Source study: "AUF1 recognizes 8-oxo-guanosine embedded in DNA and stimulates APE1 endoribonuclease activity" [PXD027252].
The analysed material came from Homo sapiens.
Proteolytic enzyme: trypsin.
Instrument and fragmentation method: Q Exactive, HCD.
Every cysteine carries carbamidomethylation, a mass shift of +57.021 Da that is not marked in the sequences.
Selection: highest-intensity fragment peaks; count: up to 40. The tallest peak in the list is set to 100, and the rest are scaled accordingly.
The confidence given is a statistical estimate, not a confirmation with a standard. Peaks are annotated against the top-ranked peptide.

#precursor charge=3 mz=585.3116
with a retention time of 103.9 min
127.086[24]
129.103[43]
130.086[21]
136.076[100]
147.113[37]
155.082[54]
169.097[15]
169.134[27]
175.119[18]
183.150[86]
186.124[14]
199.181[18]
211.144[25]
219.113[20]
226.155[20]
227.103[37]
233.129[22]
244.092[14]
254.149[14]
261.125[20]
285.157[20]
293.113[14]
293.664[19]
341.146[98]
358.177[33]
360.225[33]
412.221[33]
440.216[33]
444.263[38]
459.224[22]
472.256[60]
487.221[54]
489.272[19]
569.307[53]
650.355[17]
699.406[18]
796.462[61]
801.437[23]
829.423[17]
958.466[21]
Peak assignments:
ion	m/z
a2	127.086
y1-H2O	129.103
y1-NH3	130.086
imm(Y)	136.076
y1	147.113
b2	155.082
internal AP	169.097
internal PL-CO	183.150
internal PL	211.144
internal FA	219.113
a3	226.155
internal EP	227.103
internal PY-CO	233.129
internal EN	244.092
b3	254.149
internal PY	261.125
internal YE	293.113
y5++	293.664
internal PEN	341.146
internal PPY	358.177
y3	360.225
internal PENV	440.216
a5	444.263
b5	472.256
internal PPYE	487.221
y4	489.272
b6	569.307
internal PLPENV	650.355
y6	699.406
y7	796.462
b8	829.423
b9	958.466
Proposed peptides:
* GPVFAPPYEPLPENVK (99%)
Formula: C84H124N18O23; Error: +2.4 ppm; Backbone bonds with an ion: 11 of 15; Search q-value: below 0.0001; Organism: Homo sapiens; Order not shown by the fragments: G1-P2, F4-A5, P7-Y8, N14-V15